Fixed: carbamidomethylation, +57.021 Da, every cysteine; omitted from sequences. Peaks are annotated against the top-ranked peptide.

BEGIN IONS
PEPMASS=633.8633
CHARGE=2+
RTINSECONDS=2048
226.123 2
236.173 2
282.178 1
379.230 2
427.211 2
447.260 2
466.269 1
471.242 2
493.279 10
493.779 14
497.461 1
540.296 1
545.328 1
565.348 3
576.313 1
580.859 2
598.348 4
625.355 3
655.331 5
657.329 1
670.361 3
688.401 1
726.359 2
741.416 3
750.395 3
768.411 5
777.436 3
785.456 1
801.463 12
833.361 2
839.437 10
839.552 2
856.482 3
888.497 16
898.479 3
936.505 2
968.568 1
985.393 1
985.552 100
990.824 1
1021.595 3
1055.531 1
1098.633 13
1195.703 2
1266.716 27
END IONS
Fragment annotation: 688.401 y6; 801.463 y7; 888.497 y8; 985.552 y9; 493.279 y9^2; 1098.633 y10; 1195.703 y11; 598.348 y11^2; 282.178 b3; 379.230 b4; 466.269 b5; 936.505 b9; 670.361 y6-H2O; 625.355 parent-NH3^2; 1266.716 parent; 471.242 internal-LELD; 540.296 internal-PSLEL; 655.331 internal-PSLELD
Best candidate: APIPSLELDLAK (99%)
Molecular formula: C58H99N13O18 | Calculated monoisotopic mass: 1265.7231 Da | Explained intensity: 73% | Cleavages seen: 7 of 11 | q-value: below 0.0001 | Protein match: Nucleoporin NUP188 (PDIGIT_LOCUS5755, A0A9W4UB01) | Residues: 2-13 | Order not shown by the fragments: E7-D9, L10-K12

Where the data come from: Organism of origin: Periconia digitata. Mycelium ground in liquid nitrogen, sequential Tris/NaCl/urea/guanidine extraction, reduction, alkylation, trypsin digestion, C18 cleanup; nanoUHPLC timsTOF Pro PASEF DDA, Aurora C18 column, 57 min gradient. Proteolysis was carried out with trypsin. Mass spectrometer used: timsTOF Pro.